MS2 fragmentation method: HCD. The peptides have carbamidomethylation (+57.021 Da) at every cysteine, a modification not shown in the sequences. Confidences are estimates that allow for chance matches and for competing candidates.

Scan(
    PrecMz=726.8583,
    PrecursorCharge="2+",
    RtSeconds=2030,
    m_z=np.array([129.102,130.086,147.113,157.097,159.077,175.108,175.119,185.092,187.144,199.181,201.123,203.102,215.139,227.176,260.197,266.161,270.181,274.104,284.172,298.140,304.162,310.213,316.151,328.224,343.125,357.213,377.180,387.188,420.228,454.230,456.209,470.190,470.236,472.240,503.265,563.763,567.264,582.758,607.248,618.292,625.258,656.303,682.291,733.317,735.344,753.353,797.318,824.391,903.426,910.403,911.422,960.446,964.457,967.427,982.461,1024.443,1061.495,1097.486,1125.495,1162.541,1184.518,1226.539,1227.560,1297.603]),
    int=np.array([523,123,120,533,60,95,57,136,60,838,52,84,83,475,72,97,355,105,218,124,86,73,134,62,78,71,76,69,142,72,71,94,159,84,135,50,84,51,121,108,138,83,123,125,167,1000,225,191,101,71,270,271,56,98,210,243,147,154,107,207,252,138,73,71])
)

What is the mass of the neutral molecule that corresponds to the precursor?
From (m/z − 1.00728) × 2 we get 1451.702 Da.

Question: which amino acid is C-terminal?
The residue is lysine (K).

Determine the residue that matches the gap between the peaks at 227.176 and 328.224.
Difference 101.048, in line with threonine (T) (residue mass 101.048).

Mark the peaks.
mz,ion
147.113,y1 +K
260.197,y2 +L
420.228,y3 +C
567.264,y4 +M(+15.99)
682.291,y5 +D
797.318,y6 +D
910.403,y7 +I
967.427,y8 +G
1024.443,y9 +G
1125.495,y10 +T
1226.539,y11 +T
227.176,b2 +IL
328.224,b3 +T
129.102,y1-H2O
130.086,y1-NH3
503.265,y4-CH4SO
618.292,y5-CH4SO
733.317,y6-CH4SO
903.426,y8-CH4SO
960.446,y9-CH4SO
1061.495,y10-CH4SO
1162.541,y11-CH4SO
310.213,b3-H2O
199.181,a2

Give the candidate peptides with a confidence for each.
ILTTGGIDDM(+15.99)CLK (very high, 99%)

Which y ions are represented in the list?
y1, y2, y3, y4, y5, y6, y7, y8, y9, y10 and y11.

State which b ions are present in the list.
b2 and b3.